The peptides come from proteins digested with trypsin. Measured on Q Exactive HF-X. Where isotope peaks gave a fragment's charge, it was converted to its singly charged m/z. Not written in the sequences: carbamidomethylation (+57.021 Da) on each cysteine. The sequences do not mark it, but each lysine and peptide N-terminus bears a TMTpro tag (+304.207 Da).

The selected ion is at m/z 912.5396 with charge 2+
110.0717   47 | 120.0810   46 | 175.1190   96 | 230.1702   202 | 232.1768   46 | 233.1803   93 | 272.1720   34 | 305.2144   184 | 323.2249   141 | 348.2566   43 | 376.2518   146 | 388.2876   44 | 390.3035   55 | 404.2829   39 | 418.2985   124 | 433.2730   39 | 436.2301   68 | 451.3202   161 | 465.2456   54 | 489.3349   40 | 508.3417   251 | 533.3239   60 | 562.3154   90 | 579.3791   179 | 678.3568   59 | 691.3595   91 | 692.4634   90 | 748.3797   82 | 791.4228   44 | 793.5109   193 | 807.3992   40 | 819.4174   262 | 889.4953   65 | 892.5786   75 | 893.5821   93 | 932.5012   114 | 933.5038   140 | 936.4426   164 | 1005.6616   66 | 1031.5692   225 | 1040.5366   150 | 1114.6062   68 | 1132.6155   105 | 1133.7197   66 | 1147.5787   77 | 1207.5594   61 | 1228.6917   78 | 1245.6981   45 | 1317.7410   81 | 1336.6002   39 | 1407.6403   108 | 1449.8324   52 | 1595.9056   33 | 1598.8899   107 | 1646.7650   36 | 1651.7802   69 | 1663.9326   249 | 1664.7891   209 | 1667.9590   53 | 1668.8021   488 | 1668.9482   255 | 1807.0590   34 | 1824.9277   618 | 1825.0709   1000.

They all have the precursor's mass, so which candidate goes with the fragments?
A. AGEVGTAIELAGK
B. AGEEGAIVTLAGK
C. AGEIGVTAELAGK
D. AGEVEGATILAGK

Answer: B
Matches (b and y ions) = 9 for A, 18 for B, 9 for C and 9 for D.

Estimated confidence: 99%
Peak identities:
- y1 +K, 451.32
- y2 +G, 508.34
- y3 +A, 579.38
- y4 +L, 692.46
- y5 +T, 793.51
- y6 +V, 892.58
- y7 +I, 1005.66
- y9 +GA, 1133.72
- b1 +A, 376.25
- b2 +G, 433.27
- b3 +E, 562.32
- b4 +E, 691.36
- b5 +G, 748.38
- b6 +A, 819.42
- b7 +I, 932.50
- b8 +V, 1031.57
- b9 +T, 1132.62
- b10 +L, 1245.70
- b9-18, 1114.61
- a1, 348.26
- a6, 791.42
- whole tag, 305.21